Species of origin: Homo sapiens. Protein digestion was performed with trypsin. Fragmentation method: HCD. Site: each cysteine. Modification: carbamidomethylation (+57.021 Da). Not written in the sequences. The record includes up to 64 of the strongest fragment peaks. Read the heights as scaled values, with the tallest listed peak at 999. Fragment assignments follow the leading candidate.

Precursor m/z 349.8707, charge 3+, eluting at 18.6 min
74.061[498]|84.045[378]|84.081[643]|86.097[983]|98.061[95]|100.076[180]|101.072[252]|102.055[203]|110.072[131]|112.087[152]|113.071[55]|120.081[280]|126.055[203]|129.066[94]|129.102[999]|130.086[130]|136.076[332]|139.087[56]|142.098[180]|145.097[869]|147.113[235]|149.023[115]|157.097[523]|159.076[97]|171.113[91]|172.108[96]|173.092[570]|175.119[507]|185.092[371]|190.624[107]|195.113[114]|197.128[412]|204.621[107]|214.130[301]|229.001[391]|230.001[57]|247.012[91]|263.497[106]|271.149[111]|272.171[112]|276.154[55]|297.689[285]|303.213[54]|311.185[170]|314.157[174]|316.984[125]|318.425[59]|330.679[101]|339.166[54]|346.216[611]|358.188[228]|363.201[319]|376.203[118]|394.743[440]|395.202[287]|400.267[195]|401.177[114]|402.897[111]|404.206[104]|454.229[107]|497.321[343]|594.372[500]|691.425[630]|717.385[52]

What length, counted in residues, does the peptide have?
10 residues.

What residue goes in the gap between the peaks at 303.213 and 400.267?
The peaks are 97.054 apart, matching proline (P) with residue mass 97.053.

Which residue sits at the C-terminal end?
R, arginine.

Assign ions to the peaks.
74.061,a1
84.081,immonium K-NH3
112.087,immonium R-NH3
145.097,a2
173.092,b2
175.119,y1
263.497,y7^3
297.689,y5^2
303.213,y2
339.166,b4-H2O
346.216,y6^2
394.743,y7^2
400.267,y3
454.229,b5
497.321,y4
594.372,y5
691.425,y6

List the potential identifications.
TASPPPPPKR [99%]